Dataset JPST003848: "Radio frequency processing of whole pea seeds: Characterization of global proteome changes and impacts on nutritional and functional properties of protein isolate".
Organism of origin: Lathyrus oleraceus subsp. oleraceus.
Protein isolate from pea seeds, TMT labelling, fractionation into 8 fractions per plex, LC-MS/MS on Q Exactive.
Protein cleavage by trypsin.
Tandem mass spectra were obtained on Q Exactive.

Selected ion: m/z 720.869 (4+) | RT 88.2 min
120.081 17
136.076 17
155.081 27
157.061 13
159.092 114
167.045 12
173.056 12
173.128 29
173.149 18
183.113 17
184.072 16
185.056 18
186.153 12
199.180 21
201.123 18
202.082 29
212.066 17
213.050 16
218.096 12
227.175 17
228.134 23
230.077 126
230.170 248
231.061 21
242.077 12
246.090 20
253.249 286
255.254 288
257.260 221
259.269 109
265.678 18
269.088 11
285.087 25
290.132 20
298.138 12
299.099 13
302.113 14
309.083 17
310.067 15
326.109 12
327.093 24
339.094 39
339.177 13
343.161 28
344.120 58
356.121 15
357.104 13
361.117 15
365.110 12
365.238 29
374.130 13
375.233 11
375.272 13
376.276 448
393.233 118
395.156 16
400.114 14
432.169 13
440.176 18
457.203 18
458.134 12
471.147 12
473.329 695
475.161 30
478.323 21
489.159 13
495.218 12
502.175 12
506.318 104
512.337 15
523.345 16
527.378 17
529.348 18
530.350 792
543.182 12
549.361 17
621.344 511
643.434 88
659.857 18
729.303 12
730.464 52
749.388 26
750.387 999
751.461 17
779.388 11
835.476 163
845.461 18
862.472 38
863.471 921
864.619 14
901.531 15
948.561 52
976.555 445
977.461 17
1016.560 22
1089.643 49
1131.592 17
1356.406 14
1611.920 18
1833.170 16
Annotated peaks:
ion	m/z
y1 +K(+229.16)	376.276
y2 +P	473.329
y3 +G	530.350
y3++	265.678
y4 +L	643.434
y5 +S	730.464
y7 +GN	901.531
y8 +D	1016.560
y9 +D	1131.592
b1 +(+229.16)-Y	393.233
b2 +L	506.318
b3 +D	621.344
b4 +E	750.387
b5 +L	863.471
b6 +I	976.555
b7 +L	1089.643
y3-H2O	512.337
b5-H2O	845.461
a1	365.238
a2	478.323
a5	835.476
a6	948.561
int. GP	155.081
int. DG	173.056
int. SL-CO	173.128
int. SL-H2O	183.113
int. NS-H2O	184.072
int. LI-CO	199.180
int. SL	201.123
int. NS	202.082
int. NM-CO	218.096
int. LI	227.175
int. LN	228.134
int. ND	230.077
int. DD	231.061
int. NM	246.090
int. WD	302.113
int. LND	343.161
int. NDN	344.120
int. DNM	361.117
int. DGNS	374.130
int. NMW	432.169
int. LNDN	457.203
int. NDNM	475.161
imm Y	136.076
imm W	159.092
whole tag	230.170
Plausible peptides:
- (+229.16)-YLDELILNDNMWDDGNSLGPK(+229.16) (prob. 99%)
Modified residues: a TMT 6/10/11-plex tag on the N-terminus and a TMT 6/10/11-plex tag on K21
Formula: C122[13C]8H200N28[15N]2O41S
Share of listed intensity explained: 79%
Backbone bonds with an ion: 15 of 20
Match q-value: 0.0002
Residues the ladder does not order: N8-W12, G15-N16